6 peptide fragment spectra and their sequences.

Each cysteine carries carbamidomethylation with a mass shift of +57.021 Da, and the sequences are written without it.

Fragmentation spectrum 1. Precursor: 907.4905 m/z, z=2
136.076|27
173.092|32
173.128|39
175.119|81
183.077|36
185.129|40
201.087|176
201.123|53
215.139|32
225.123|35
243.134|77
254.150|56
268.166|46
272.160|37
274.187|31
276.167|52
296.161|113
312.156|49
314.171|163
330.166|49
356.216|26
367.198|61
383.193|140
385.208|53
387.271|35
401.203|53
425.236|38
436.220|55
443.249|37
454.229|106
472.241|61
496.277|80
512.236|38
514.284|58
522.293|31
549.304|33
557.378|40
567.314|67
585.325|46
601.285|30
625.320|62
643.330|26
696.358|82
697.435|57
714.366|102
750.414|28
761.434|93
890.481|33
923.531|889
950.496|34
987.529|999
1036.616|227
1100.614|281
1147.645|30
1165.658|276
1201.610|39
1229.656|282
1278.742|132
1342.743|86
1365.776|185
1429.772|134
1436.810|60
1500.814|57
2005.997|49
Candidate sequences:
#1 EALASLELPEGM[+15.9949]GLIVR: confident
Formula: C79H136N20O26S
Bond coverage: 13 of 16
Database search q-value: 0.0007
Neutral mass: 1812.966 Da
Peaks accounted for:
136.076|27 = ?
173.092|32 = a2+
173.128|39 = int. SL-CO
175.119|81 = y1+
183.077|36 = b2-H2O+
185.129|40 = int. AL
201.087|176 = b2+
201.123|53 = int. SL
215.139|32 = int. LE-CO
225.123|35 = int. LE-H2O
243.134|77 = int. LE
254.150|56 = int. LAS-H2O
268.166|46 = ?
272.160|37 = int. LAS
274.187|31 = y2+
276.167|52 = ?
296.161|113 = b3-H2O+
312.156|49 = int. SLE-H2O
314.171|163 = b3+
330.166|49 = int. SLE
356.216|26 = int. LEL
367.198|61 = b4-H2O+
383.193|140 = ?
385.208|53 = b4+
387.271|35 = y3+
401.203|53 = int. ASLE
425.236|38 = ?
436.220|55 = ?
443.249|37 = int. SLEL
454.229|106 = b5-H2O+
472.241|61 = b5+
496.277|80 = ?
512.236|38 = ?
514.284|58 = ?
522.293|31 = ?
549.304|33 = ?
557.378|40 = y5+
567.314|67 = b6-H2O+
585.325|46 = b6+
601.285|30 = ?
625.320|62 = ?
643.330|26 = ?
696.358|82 = b7-H2O+
697.435|57 = y7-CH4SO+
714.366|102 = b7+
750.414|28 = ?
761.434|93 = y7+
890.481|33 = y8+
923.531|889 = y9-CH4SO+
950.496|34 = ?
987.529|999 = y9+
1036.616|227 = y10-CH4SO+
1100.614|281 = y10+
1147.645|30 = ?
1165.658|276 = y11-CH4SO+
1201.610|39 = ?
1229.656|282 = y11+
1278.742|132 = y12-CH4SO+
1342.743|86 = y12+
1365.776|185 = y13-CH4SO+
1429.772|134 = y13+
1436.810|60 = y14-CH4SO+
1500.814|57 = y14+
2005.997|49 = ?

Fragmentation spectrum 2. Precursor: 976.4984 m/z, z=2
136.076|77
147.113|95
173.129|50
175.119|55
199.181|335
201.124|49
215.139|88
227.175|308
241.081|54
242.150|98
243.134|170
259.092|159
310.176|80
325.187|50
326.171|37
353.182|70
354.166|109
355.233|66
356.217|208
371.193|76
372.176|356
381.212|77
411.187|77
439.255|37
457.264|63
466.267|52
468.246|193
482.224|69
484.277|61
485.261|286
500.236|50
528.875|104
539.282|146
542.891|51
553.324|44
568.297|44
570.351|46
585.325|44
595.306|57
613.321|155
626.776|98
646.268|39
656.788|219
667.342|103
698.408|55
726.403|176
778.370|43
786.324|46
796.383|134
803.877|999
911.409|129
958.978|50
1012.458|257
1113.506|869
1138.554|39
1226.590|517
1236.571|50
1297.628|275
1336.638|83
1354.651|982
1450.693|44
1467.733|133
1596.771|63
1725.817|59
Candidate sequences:
#1 LLEELGAITTDEQASAYK: confident
Formula: C85H138N20O32
Bond coverage: 16 of 17
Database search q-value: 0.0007
Neutral mass: 1950.982 Da
Peaks accounted for:
136.076|77 = imm Y
147.113|95 = y1+
173.129|50 = ?
175.119|55 = ?
199.181|335 = a2+
201.124|49 = ?
215.139|88 = int. IT
227.175|308 = b2+
241.081|54 = int. EE-H2O
242.150|98 = int. LGA
243.134|170 = int. LE
259.092|159 = int. EE
310.176|80 = y2+
325.187|50 = ?
326.171|37 = ?
353.182|70 = ?
354.166|109 = int. LEE-H2O
355.233|66 = int. LGAI
356.217|208 = b3+
371.193|76 = int. ELGA
372.176|356 = int. LEE
381.212|77 = y3+
411.187|77 = ?
439.255|37 = ?
457.264|63 = a4+
466.267|52 = ?
468.246|193 = y4+
482.224|69 = ?
484.277|61 = ?
485.261|286 = b4+
500.236|50 = ?
528.875|104 = ?
539.282|146 = y5+
542.891|51 = ?
553.324|44 = ?
568.297|44 = ?
570.351|46 = ?
585.325|44 = ?
595.306|57 = ?
613.321|155 = ?
626.776|98 = ?
646.268|39 = ?
656.788|219 = ?
667.342|103 = y6+
698.408|55 = a7+
726.403|176 = b7+
778.370|43 = y7-H2O+
786.324|46 = ?
796.383|134 = y7+
803.877|999 = ?
911.409|129 = y8+
958.978|50 = ?
1012.458|257 = y9+
1113.506|869 = y10+
1138.554|39 = ?
1226.590|517 = y11+
1236.571|50 = ?
1297.628|275 = y12+
1336.638|83 = y13-H2O+
1354.651|982 = y13+
1450.693|44 = y14-NH3+
1467.733|133 = y14+
1596.771|63 = y15+
1725.817|59 = y16+

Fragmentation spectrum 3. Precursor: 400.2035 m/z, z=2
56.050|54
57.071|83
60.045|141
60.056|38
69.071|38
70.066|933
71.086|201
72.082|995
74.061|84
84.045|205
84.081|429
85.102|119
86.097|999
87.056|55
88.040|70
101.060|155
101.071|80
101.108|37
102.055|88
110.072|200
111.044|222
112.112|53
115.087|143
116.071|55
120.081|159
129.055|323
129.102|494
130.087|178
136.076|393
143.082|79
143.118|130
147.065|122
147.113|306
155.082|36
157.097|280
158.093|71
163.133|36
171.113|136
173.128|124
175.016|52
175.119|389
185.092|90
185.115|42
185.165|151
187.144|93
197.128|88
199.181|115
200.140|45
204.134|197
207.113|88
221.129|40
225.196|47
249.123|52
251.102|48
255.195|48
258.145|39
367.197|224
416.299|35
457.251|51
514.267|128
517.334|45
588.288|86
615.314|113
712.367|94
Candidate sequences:
#1 SPTFYGK: confident
Formula: C38H54N8O11
Bond coverage: 6 of 6
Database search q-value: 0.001
Neutral mass: 798.392 Da
Peaks accounted for:
56.050|54 = ?
57.071|83 = ?
60.045|141 = a1+
60.056|38 = ?
69.071|38 = ?
70.066|933 = imm P
71.086|201 = ?
72.082|995 = ?
74.061|84 = imm T
84.045|205 = ?
84.081|429 = imm K-NH3
85.102|119 = ?
86.097|999 = ?
87.056|55 = ?
88.040|70 = ?
101.060|155 = ?
101.071|80 = ?
101.108|37 = imm K
102.055|88 = ?
110.072|200 = ?
111.044|222 = ?
112.112|53 = ?
115.087|143 = ?
116.071|55 = ?
120.081|159 = imm F
129.055|323 = ?
129.102|494 = y1-H2O+
130.087|178 = y1-NH3+
136.076|393 = imm Y
143.082|79 = ?
143.118|130 = ?
147.065|122 = ?
147.113|306 = y1+
155.082|36 = ?
157.097|280 = a2+
158.093|71 = ?
163.133|36 = ?
171.113|136 = ?
173.128|124 = ?
175.016|52 = ?
175.119|389 = ?
185.092|90 = b2+
185.115|42 = ?
185.165|151 = ?
187.144|93 = ?
197.128|88 = ?
199.181|115 = ?
200.140|45 = ?
204.134|197 = y2+
207.113|88 = ?
221.129|40 = ?
225.196|47 = ?
249.123|52 = y4-NH3++
251.102|48 = ?
255.195|48 = ?
258.145|39 = a3+
367.197|224 = y3+
416.299|35 = ?
457.251|51 = ?
514.267|128 = y4+
517.334|45 = ?
588.288|86 = ?
615.314|113 = y5+
712.367|94 = y6+

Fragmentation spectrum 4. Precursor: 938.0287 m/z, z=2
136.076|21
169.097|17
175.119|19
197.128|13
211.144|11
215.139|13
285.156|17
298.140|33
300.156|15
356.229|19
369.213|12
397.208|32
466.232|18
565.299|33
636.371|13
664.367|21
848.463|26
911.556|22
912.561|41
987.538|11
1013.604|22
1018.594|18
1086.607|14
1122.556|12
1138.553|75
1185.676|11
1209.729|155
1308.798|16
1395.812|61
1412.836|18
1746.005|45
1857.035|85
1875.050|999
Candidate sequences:
#1 EIGYPLVVRPSYVLGGR: fairly confident
Formula: C87H139N23O23
Bond coverage: 5 of 16
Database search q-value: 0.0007
Neutral mass: 1874.043 Da
Peaks accounted for:
136.076|21 = imm Y
169.097|17 = ?
175.119|19 = y1+
197.128|13 = ?
211.144|11 = ?
215.139|13 = a2+
285.156|17 = ?
298.140|33 = ?
300.156|15 = b3+
356.229|19 = ?
369.213|12 = ?
397.208|32 = ?
466.232|18 = ?
565.299|33 = ?
636.371|13 = ?
664.367|21 = ?
848.463|26 = y8+
911.556|22 = ?
912.561|41 = ?
987.538|11 = y9-NH3+
1013.604|22 = ?
1018.594|18 = ?
1086.607|14 = y10-NH3+
1122.556|12 = ?
1138.553|75 = ?
1185.676|11 = y11-NH3+
1209.729|155 = ?
1308.798|16 = ?
1395.812|61 = y13-NH3+
1412.836|18 = y13+
1746.005|45 = y16+
1857.035|85 = ?
1875.050|999 = prec+

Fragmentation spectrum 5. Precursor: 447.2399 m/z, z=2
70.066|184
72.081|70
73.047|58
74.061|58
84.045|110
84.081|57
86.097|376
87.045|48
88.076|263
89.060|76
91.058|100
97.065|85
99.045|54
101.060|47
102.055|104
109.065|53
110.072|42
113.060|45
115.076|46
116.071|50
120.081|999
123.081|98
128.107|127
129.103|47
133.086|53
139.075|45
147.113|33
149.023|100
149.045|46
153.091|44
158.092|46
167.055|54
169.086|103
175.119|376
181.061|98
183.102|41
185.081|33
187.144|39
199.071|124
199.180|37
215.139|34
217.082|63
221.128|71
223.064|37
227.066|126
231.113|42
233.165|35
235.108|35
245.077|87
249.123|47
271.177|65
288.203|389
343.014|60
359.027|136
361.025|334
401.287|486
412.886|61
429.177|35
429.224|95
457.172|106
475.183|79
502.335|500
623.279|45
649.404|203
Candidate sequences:
#1 EDFTLLR: confident
Formula: C40H64N10O13
Bond coverage: 5 of 6
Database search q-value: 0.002
Neutral mass: 892.465 Da
Peaks accounted for:
70.066|184 = ?
72.081|70 = ?
73.047|58 = ?
74.061|58 = imm T
84.045|110 = imm E-H2O
84.081|57 = ?
86.097|376 = imm L/I
87.045|48 = ?
88.076|263 = ?
89.060|76 = ?
91.058|100 = ?
97.065|85 = ?
99.045|54 = ?
101.060|47 = ?
102.055|104 = a1+
109.065|53 = ?
110.072|42 = ?
113.060|45 = ?
115.076|46 = ?
116.071|50 = ?
120.081|999 = imm F
123.081|98 = ?
128.107|127 = ?
129.103|47 = ?
133.086|53 = ?
139.075|45 = ?
147.113|33 = ?
149.023|100 = ?
149.045|46 = ?
153.091|44 = ?
158.092|46 = y1-NH3+
167.055|54 = ?
169.086|103 = ?
175.119|376 = y1+
181.061|98 = ?
183.102|41 = ?
185.081|33 = ?
187.144|39 = int. TL-CO
199.071|124 = ?
199.180|37 = ?
215.139|34 = int. TL
217.082|63 = a2+
221.128|71 = int. FT-CO
223.064|37 = ?
227.066|126 = b2-H2O+
231.113|42 = int. FT-H2O
233.165|35 = ?
235.108|35 = ?
245.077|87 = b2+
249.123|47 = int. FT
271.177|65 = y2-NH3+
288.203|389 = y2+
343.014|60 = ?
359.027|136 = ?
361.025|334 = ?
401.287|486 = y3+
412.886|61 = ?
429.177|35 = ?
429.224|95 = ?
457.172|106 = ?
475.183|79 = b4-H2O+
502.335|500 = y4+
623.279|45 = ?
649.404|203 = y5+

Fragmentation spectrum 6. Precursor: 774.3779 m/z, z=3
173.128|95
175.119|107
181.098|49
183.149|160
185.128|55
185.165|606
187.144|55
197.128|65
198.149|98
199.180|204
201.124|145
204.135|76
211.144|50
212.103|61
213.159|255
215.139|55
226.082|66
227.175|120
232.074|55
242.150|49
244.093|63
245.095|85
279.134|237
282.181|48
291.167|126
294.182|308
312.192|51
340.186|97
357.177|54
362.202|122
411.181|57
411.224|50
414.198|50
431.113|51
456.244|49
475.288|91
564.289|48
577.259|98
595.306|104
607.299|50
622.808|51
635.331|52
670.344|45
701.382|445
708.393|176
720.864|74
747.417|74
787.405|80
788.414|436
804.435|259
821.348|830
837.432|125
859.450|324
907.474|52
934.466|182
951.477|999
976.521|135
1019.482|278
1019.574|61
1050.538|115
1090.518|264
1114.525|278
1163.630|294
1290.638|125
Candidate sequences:
#1 YPTQSPM[+15.9949]PLTVACASPELASGK: confident
Formula: C100H161N25O34S2
Bond coverage: 12 of 21
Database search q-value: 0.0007
Neutral mass: 2320.112 Da
Peaks accounted for:
173.128|95 = ?
175.119|107 = ?
181.098|49 = ?
183.149|160 = ?
185.128|55 = ?
185.165|606 = ?
187.144|55 = ?
197.128|65 = ?
198.149|98 = ?
199.180|204 = ?
201.124|145 = ?
204.135|76 = y2+
211.144|50 = ?
212.103|61 = ?
213.159|255 = ?
215.139|55 = ?
226.082|66 = ?
227.175|120 = ?
232.074|55 = ?
242.150|49 = ?
244.093|63 = ?
245.095|85 = ?
279.134|237 = ?
282.181|48 = ?
291.167|126 = y3+
294.182|308 = int. PLT-H2O
312.192|51 = int. PLT
340.186|97 = int. PEL
357.177|54 = ?
362.202|122 = y4+
411.181|57 = ?
411.224|50 = int. PELA
414.198|50 = int. PTQS
431.113|51 = ?
456.244|49 = ?
475.288|91 = y5+
564.289|48 = ?
577.259|98 = b5+
595.306|104 = ?
607.299|50 = ?
622.808|51 = ?
635.331|52 = ?
670.344|45 = ?
701.382|445 = y7+
708.393|176 = ?
720.864|74 = ?
747.417|74 = ?
787.405|80 = ?
788.414|436 = y8+
804.435|259 = ?
821.348|830 = b7+
837.432|125 = ?
859.450|324 = y9+
907.474|52 = ?
934.466|182 = ?
951.477|999 = ?
976.521|135 = ?
1019.482|278 = y10+
1019.574|61 = ?
1050.538|115 = ?
1090.518|264 = y11+
1114.525|278 = b10-H2O+
1163.630|294 = ?
1290.638|125 = y13+

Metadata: Enzymatic digestion was performed using trypsin. The peptides were measured on Q Exactive. The software merged each recognised isotope cluster into one peak at charge 1.